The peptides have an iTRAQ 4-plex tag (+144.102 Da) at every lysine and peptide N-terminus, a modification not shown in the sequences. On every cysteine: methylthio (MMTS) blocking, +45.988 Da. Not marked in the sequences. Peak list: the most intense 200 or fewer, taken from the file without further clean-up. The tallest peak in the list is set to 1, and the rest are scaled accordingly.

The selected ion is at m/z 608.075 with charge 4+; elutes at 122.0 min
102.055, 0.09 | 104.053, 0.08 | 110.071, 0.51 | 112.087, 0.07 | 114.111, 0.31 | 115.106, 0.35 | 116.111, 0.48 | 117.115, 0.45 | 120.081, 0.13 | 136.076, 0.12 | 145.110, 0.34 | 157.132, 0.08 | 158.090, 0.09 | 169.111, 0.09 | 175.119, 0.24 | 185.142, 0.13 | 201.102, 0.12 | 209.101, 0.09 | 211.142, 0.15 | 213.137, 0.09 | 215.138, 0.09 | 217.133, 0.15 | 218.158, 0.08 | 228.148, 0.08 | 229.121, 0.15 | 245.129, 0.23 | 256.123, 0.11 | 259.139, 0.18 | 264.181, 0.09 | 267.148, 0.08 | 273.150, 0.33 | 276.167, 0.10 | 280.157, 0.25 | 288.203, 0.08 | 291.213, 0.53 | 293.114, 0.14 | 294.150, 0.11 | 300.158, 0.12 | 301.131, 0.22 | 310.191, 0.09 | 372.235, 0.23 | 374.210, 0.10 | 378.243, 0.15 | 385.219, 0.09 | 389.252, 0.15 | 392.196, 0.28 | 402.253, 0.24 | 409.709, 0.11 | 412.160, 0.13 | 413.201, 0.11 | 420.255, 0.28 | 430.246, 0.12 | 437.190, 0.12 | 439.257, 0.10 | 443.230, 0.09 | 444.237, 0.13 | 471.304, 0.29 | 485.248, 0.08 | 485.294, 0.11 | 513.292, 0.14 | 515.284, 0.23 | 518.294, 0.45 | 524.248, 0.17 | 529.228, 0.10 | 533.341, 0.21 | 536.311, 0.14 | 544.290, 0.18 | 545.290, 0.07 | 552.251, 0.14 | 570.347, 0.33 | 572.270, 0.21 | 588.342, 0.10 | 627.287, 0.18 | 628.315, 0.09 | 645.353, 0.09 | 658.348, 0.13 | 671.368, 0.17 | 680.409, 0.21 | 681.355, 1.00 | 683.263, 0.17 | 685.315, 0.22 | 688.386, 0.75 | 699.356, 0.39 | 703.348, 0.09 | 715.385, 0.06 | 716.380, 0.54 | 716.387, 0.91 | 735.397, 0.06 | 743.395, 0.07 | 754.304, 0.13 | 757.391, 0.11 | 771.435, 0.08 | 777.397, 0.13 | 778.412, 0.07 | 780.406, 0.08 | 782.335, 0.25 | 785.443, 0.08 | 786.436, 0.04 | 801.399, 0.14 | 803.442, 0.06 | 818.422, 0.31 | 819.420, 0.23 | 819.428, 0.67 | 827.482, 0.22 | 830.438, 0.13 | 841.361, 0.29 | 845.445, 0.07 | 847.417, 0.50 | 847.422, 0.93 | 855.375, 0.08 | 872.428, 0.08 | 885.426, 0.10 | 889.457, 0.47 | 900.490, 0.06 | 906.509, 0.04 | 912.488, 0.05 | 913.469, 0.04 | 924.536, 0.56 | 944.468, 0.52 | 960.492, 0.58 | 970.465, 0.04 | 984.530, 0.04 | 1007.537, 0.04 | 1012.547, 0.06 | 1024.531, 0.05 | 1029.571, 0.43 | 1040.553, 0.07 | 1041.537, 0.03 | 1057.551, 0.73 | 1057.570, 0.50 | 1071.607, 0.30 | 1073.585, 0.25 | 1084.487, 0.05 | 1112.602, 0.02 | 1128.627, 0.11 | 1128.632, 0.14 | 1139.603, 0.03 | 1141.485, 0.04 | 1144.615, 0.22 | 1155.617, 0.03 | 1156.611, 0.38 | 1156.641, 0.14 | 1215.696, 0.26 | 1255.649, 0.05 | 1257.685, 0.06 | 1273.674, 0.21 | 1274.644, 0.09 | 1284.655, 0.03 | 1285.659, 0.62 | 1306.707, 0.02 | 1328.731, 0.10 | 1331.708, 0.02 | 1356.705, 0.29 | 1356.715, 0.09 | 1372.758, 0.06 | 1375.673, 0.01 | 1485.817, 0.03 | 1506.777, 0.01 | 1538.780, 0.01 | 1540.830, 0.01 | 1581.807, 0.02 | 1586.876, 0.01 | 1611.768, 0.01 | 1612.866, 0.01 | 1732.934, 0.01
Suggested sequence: TRQGEMPLVEALAAHYEITR
Assignment confidence: 0.99
Mods: only the fixed ones | Elemental formula: C103[13C]3H173N30[15N]O32S | Calculated monoisotopic mass: 2428.2655 Da | Intensity explained: 49% | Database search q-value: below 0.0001 | Neutral mass: 2428.271 Da | Residues the ladder does not order: T1-R2, Q3-E5
Labelled peaks:
102.06 immonium E
104.05 immonium M
110.07 immonium H
112.09 immonium R-17
114.11 reporter ion
115.11 reporter ion
116.11 reporter ion
117.12 reporter ion
136.08 immonium Y
145.11 cleaved tag
158.09 y1-17
175.12 y1
218.16 a1
259.14 y2-17
276.17 y2
300.16 int VEA
389.25 y3
402.25 b2
409.71 y6(2+)
439.26 int PLVE
513.29 b3-17
518.29 y4
628.32 y11-18(2+)
681.36 y5
688.39 a5
699.36 b5-17
716.38 b5
735.40 b12(2+)
743.40 y13(2+)
801.40 y6-17
818.42 y6
819.42 y6+i
819.43 a6
847.42 b6
872.43 y7-17
889.46 y7
913.47 y16-17(2+)
944.47 b7
960.49 y8
1029.57 a8
1040.55 b8-17
1057.55 b8
1073.59 y9
1128.63 a9
1139.60 b9-17
1144.62 y10
1156.64 b9
1255.65 y11-18
1273.67 y11
1285.66 b10
1356.71 b11
1485.82 y13
1540.83 b13

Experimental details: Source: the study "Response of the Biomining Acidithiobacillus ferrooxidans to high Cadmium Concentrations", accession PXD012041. Sample organism: Acidithiobacillus ferrooxidans ATCC 53993. Experimental condition: strain: ATCC 53993; material: cells; itraq mix: control (114), adapted to 100 mM CdSO4 (115), 60 min shock in 75 mM CdSO4 (116). Proteins were subjected to digestion with trypsin. Measurements were performed with TripleTOF 5600 as the instrument.